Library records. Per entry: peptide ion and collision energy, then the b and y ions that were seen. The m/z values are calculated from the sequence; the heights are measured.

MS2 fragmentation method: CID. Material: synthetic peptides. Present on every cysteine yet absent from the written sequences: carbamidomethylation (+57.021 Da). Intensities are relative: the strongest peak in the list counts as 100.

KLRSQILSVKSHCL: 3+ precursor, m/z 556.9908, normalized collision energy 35
215.099 1 y3(2+)
242.186 5 b2
243.163 5 b4(2+)
292.133 27 y2
307.193 2 b5(2+)
322.663 3 y5(2+)
363.735 32 b6(2+)
372.197 7 y6(2+)
398.287 16 b3
415.713 9 y7(2+)
420.277 76 b7(2+)
429.191 10 y3
463.793 28 b8(2+)
472.255 13 y8(2+)
485.319 12 b4
513.327 64 b9(2+)
516.224 16 y4
577.374 7 b10(2+)
592.826 3 y10(2+)
613.378 6 b5
620.890 7 b11(2+)
636.342 3 y11(2+)
644.318 19 y5
689.420 100 b12(2+)
714.393 8 y12(2+)
726.462 24 b6
743.387 21 y6
769.435 44 b13(2+)
770.935 84 y13(2+)
830.419 49 y7
839.546 8 b7
926.578 3 b8
943.503 9 y8
1025.647 5 b9
1056.587 1 y9
1240.774 1 b11

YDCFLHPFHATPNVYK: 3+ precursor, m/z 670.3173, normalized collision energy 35
205.126 1 y3(2+)
262.147 1 y4(2+)
279.098 8 b2
310.176 3 y2
361.198 1 y6(2+)
396.716 1 y7(2+)
409.245 1 y3
418.673 1 b6(2+)
439.128 10 b3
465.246 13 y8(2+)
467.200 3 b7(2+)
523.287 1 y4
538.780 4 y9(2+)
586.197 5 b4
587.306 36 y10(2+)
609.263 14 b9(2+)
620.340 12 y5
644.782 12 b10(2+)
655.836 20 y11(2+)
695.306 3 b11(2+)
699.281 6 b5
712.378 33 y12(2+)
721.388 10 y6
743.832 1 b12(2+)
785.912 55 y13(2+)
792.425 19 y7
800.854 4 b13(2+)
836.340 27 b6
850.388 13 b14(2+)
865.927 100 y14(2+)
923.441 44 y15(2+)
929.484 7 y8
931.920 13 b15(2+)
933.392 4 b7
1076.552 5 y9
1080.461 2 b8
1173.605 11 y10
1217.520 1 b9
1288.557 1 b10
1310.664 1 y11
1389.604 1 b11
1423.748 1 y12
1600.700 1 b13

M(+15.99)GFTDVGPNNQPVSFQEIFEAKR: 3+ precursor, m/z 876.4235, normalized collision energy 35
252.150 1 y4(2+)
303.214 1 y2
352.133 4 b3
374.251 3 y3
446.748 4 y7(2+)
453.180 1 b4
503.294 1 y4
510.777 3 y8(2+)
568.207 10 b5
584.311 4 y9(2+)
627.828 6 y10(2+)
650.362 10 y5
667.276 13 b6
677.362 2 y11(2+)
724.297 12 b7
725.888 9 y12(2+)
763.446 7 y6
789.917 18 y13(2+)
821.350 12 b8
892.489 4 y7
935.393 7 b9
952.487 27 y16(2+)
980.997 100 y17(2+)
1020.547 3 y8
1030.532 10 y18(2+)
1049.436 6 b10
1088.045 9 y19(2+)
1138.569 36 y20(2+)
1167.616 2 y9
1177.494 5 b11
1240.614 4 y22(2+)
1254.648 4 y10
1353.716 1 y11
1373.615 1 b13
1450.769 3 y12
1460.647 1 b14
1578.828 1 y13
1607.716 1 b15

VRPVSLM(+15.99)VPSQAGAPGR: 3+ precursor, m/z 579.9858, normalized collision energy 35
165.100 1 y3(2+)
175.119 1 y1
229.130 1 y5(2+)
232.140 1 y2
256.177 3 b2
264.648 1 y6(2+)
270.169 1 b5(2+)
326.711 1 b6(2+)
329.193 28 y3
353.230 1 b3
400.228 33 b7(2+)
400.230 33 y4
420.720 100 y9(2+)
449.763 55 b8(2+)
452.298 4 b4
457.252 57 y5
470.254 16 y10(2+)
498.289 8 b9(2+)
528.289 29 y6
539.330 2 b5
541.805 7 b10(2+)
543.772 5 y11(2+)
600.314 1 y12(2+)
605.834 29 b11(2+)
641.353 98 b12(2+)
643.830 4 y13(2+)
652.414 8 b6
656.347 10 y7
669.864 13 b13(2+)
693.364 1 y14(2+)
705.382 61 b14(2+)
741.890 18 y15(2+)
743.379 9 y8
782.419 2 b16(2+)
799.449 25 b7
819.941 1 y16(2+)
840.432 69 y9
898.518 59 b8
939.501 4 y10
995.571 1 b9
1082.603 2 b10
1086.536 1 y11
1210.661 1 b11
1409.757 1 b14

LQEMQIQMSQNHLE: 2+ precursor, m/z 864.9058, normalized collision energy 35
242.150 1 b2
261.145 2 y2
371.193 27 b3
398.203 8 y3
502.233 16 b4
512.246 13 y4
550.264 5 y9(2+)
614.293 10 y10(2+)
630.292 28 b5
640.305 13 y5
679.813 8 y11(2+)
727.337 100 y6
734.837 16 b12(2+)
743.376 42 b6
744.334 31 y12(2+)
791.379 29 b13(2+)
808.364 14 y13(2+)
858.377 21 y7
871.434 3 b7
986.436 69 y8
1002.475 45 b8
1089.507 14 b9
1099.520 54 y9
1217.565 9 b10
1227.579 23 y10
1331.608 4 b11
1358.619 19 y11
1487.662 26 y12
1581.751 1 b13

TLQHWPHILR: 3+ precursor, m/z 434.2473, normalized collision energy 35
175.119 7 y1
201.147 2 y3(2+)
215.139 44 b2
240.632 1 b4(2+)
269.677 34 y4(2+)
288.203 22 y2
318.203 29 y5(2+)
343.198 5 b3
382.198 2 b6(2+)
401.287 71 y3
411.243 46 y6(2+)
450.727 26 b7(2+)
479.772 73 y7(2+)
480.257 62 b4
507.269 5 b8(2+)
538.346 20 y4
543.801 100 y8(2+)
563.811 2 b9(2+)
600.343 31 y9(2+)
635.399 100 y5
666.336 9 b5
763.389 1 b6
821.478 39 y6
900.448 1 b7
958.537 1 y7

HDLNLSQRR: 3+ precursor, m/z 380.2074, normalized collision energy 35
127.050 1 b2(2+)
166.114 1 y2(2+)
175.119 8 y1
230.143 1 y3(2+)
240.614 1 b4(2+)
253.093 19 b2
273.659 2 y4(2+)
297.156 1 b5(2+)
330.201 2 y5(2+)
331.220 1 y2
340.672 1 b6(2+)
366.177 4 b3
387.222 3 y6(2+)
443.764 100 y7(2+)
459.279 2 y3
480.220 11 b4
482.752 7 b8(2+)
501.278 97 y8(2+)
546.311 1 y4
593.304 4 b5
659.395 1 y5
680.336 1 b6
773.438 1 y6
808.395 1 b7

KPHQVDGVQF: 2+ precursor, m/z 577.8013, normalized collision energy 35
166.086 1 y1
226.155 30 b2
294.145 10 y2
353.188 1 b6(2+)
363.214 3 b3
381.698 2 b7(2+)
393.213 1 y3
431.233 11 b8(2+)
450.235 2 y4
465.227 1 y8(2+)
491.272 3 b4
495.262 100 b9(2+)
513.754 1 y9(2+)
565.262 3 y5
590.341 6 b5
664.330 2 y6
705.368 8 b6
762.389 2 b7
792.389 3 y7
861.458 33 b8
929.448 40 y8
989.516 4 b9
1026.500 1 y9

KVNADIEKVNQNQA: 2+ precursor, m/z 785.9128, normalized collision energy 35
218.114 1 y2
228.171 1 b2
332.156 11 y3
342.214 7 b3
385.706 4 b7(2+)
401.214 1 y7(2+)
413.251 11 b4
449.753 1 b8(2+)
460.215 7 y4
465.736 3 y8(2+)
499.287 2 b9(2+)
522.278 5 y9(2+)
528.278 53 b5
556.309 6 b10(2+)
574.258 34 y5
579.791 2 y10(2+)
620.338 9 b11(2+)
641.362 51 b6
672.331 2 y12(2+)
673.326 16 y6
677.360 41 b12(2+)
721.865 5 y13(2+)
741.389 56 b13(2+)
770.404 54 b7
801.421 60 y7
898.499 48 b8
930.464 63 y8
997.568 100 b9
1043.548 81 y9
1111.611 39 b10
1158.575 37 y10
1229.612 17 y11
1239.669 42 b11
1343.655 43 y12
1353.712 17 b12
1442.723 17 y13
1481.771 1 b13

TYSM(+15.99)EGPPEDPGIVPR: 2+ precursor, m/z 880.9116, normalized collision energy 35
265.118 1 b2
272.172 15 y2
352.150 1 b3
371.240 33 y3
484.324 2 y4
490.264 1 y9(2+)
499.186 2 b4
538.790 5 y10(2+)
541.346 1 y5
567.301 1 y11(2+)
628.228 9 b5
631.822 1 y12(2+)
638.398 100 y6
685.250 13 b6
705.340 6 y13(2+)
748.856 31 y14(2+)
753.425 17 y7
782.303 2 b7
830.388 1 y15(2+)
979.521 8 y9
1008.398 12 b9
1076.573 66 y10
1123.425 66 b10
1133.595 36 y11
1220.478 1 b11
1262.638 9 y12
1277.499 1 b12
1390.583 36 b13
1409.673 1 y13
1489.651 41 b14
1496.705 2 y14
1586.704 1 b15

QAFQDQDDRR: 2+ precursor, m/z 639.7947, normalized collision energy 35
200.103 1 b2
331.220 100 y2
345.170 33 y5(2+)
347.171 7 b3
402.683 4 y6(2+)
446.247 25 y3
466.713 2 y7(2+)
475.230 8 b4
540.247 17 y8(2+)
552.739 4 b9(2+)
561.274 7 y4
575.765 9 y9(2+)
590.257 27 b5
689.333 44 y5
718.315 4 b6
804.359 6 y6
833.342 10 b7
932.418 8 y7
948.369 43 b8
1079.486 1 y8
1104.470 7 b9
1150.524 1 y9

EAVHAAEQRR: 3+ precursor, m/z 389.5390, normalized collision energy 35
166.114 2 y2(2+)
175.119 14 y1
201.087 13 b2
230.143 100 y3(2+)
254.629 13 b5(2+)
290.148 24 b6(2+)
300.155 5 b3
330.183 12 y5(2+)
331.220 7 y2
365.701 54 y6(2+)
434.231 35 y7(2+)
437.214 6 b4
459.279 9 y3
483.765 45 y8(2+)
496.749 10 b9(2+)
508.251 10 b5
519.284 3 y9(2+)
588.321 1 y4
708.331 14 b7
992.491 1 b9

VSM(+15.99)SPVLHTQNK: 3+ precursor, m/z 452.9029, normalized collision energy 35
147.113 1 y1
187.108 8 b2
195.111 1 y3(2+)
261.156 1 y2
314.164 2 y5(2+)
334.143 2 b3
370.706 2 y6(2+)
389.214 2 y3
420.240 24 y7(2+)
421.175 4 b4
434.223 4 b8(2+)
468.767 7 y8(2+)
490.262 3 y4
512.283 38 y9(2+)
518.228 1 b5
585.800 100 y10(2+)
617.296 1 b6
627.321 3 y5
629.316 87 y11(2+)
730.380 1 b7
740.405 1 y6
839.473 1 y7
936.526 1 y8
1023.558 1 y9